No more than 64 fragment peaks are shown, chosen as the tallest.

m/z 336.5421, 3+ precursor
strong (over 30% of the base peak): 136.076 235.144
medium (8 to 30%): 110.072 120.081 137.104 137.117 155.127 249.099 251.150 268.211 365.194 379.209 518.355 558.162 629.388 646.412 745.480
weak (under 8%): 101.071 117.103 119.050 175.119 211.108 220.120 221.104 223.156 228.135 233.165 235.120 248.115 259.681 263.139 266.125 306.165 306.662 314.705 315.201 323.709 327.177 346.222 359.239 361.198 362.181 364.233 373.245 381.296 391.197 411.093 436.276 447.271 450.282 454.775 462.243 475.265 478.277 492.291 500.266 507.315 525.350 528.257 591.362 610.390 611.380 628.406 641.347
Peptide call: VYVQHLLK[+8.0142] (prob. 0.99)
PTMs: a heavy SILAC label on K8
Formula: C42[13C]6H78N10[15N]2O11
Error: -1.0 ppm
Intensity explained: 71%
Cleavages seen: 7 of 7
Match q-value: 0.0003
Source protein: NADPH--cytochrome P450 reductase (POR, P16435)
Order taken from the database: none
Assigned peaks:
155.127,y1
268.211,y2
381.296,y3
518.355,y4
259.681,y4++
646.412,y5
323.709,y5++
745.480,y6
373.245,y6++
454.775,y7++
263.139,b2
137.117,y1-H2O
629.388,y5-NH3
315.201,y5-NH3++
235.144,a2
223.156,internal HL-CO
228.135,internal VQ
251.150,internal HL
266.125,internal QH
364.233,internal HLL
365.194,internal VQH
379.209,internal QHL
391.197,internal YVQ
478.277,internal VQHL
492.291,internal QHLL
528.257,internal YVQH
101.071,imm. Q
110.072,imm. H
136.076,imm. Y

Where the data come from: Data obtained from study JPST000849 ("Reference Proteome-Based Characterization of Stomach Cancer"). The sample originates from Homo sapiens. The sample: strain: SNU-1; material: cells; health: stomach cancer; fraction: fraction 7. Enzymatic digestion was performed using trypsin. Run on Q Exactive, fragmented with HCD.